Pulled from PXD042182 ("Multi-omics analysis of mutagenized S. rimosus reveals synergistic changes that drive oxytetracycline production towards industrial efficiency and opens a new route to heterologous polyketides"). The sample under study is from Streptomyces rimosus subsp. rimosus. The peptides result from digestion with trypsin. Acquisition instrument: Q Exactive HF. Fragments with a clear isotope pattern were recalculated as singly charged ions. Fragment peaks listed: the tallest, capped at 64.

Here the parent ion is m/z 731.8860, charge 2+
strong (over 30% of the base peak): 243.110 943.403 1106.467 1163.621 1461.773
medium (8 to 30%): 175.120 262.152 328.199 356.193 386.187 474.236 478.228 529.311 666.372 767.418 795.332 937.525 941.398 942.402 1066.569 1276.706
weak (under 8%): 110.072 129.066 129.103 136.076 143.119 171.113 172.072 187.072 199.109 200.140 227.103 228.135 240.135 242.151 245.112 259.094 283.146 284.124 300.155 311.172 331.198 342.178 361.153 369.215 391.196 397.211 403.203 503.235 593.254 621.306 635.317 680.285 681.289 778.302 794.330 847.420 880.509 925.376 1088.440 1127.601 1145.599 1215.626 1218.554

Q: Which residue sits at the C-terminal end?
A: That is arginine (R).

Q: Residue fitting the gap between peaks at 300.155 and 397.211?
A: The step is 97.056; proline (P) has residue mass 97.053 and matches it.

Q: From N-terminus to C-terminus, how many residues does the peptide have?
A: It has 14 residues.

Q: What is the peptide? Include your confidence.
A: ADLPEGITHPGTVR
How sure: high
Next best: nothing close

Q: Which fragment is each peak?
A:
mz,ion
110.072,Imm-H
175.120,y1
187.072,b2
284.124,internal PEG
300.155,b3
369.215,a4
397.211,b4
529.311,y5
635.317,internal PEGITH
666.372,y6
767.418,y7
880.509,y8
937.525,y9
1066.569,y10
1163.621,y11
1276.706,y12

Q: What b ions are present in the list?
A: b2, b3 and b4.

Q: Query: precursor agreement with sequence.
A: Taking 731.8861 as the calculated m/z, the error equals -0.1 ppm.

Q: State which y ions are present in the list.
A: y1, y5, y6, y7, y8, y9, y10, y11 and y12.